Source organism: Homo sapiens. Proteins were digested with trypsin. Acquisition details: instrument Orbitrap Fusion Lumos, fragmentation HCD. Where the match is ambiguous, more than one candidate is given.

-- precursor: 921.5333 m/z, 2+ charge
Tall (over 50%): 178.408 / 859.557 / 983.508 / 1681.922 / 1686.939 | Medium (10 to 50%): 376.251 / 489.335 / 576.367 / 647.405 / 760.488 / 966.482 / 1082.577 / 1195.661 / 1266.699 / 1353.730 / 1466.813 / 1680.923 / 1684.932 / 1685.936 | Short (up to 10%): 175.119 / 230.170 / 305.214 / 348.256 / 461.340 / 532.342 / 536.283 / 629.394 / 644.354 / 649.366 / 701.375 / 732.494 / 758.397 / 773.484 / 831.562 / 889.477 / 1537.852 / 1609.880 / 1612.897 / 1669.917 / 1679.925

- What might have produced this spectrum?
  (+304.21)-AISALVPQGGPVLC(+57.02)R (prob. 0.99)

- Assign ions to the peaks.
  983.508 y9
859.557 b6
760.488 b5
1353.730 y13
376.251 b1
1466.813 y14
489.335 b2
647.405 b4
1082.577 y10
1195.661 y11
1266.699 y12
966.482 y9-17
576.367 b3
348.256 a1
758.397 y7
305.214 cleaved tag
175.119 y1
629.394 b4-18
831.562 a6
701.375 y6
732.494 a5
536.283 PQGGPV internal
461.340 a2
644.354 y5

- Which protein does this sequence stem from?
  Metastasis-associated protein MTA1 (MTA1, Q13330), residues 268 to 282.

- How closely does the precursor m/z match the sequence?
  Theoretical m/z = 921.5332, thus error = +0.1 ppm.

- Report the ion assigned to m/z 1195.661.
  m/z 1195.661 is assigned as y11, that is, the last 11 residues (LVPQGGPVLCR), charge 1+.

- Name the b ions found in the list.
  b1, b2, b3, b4, b5 and b6.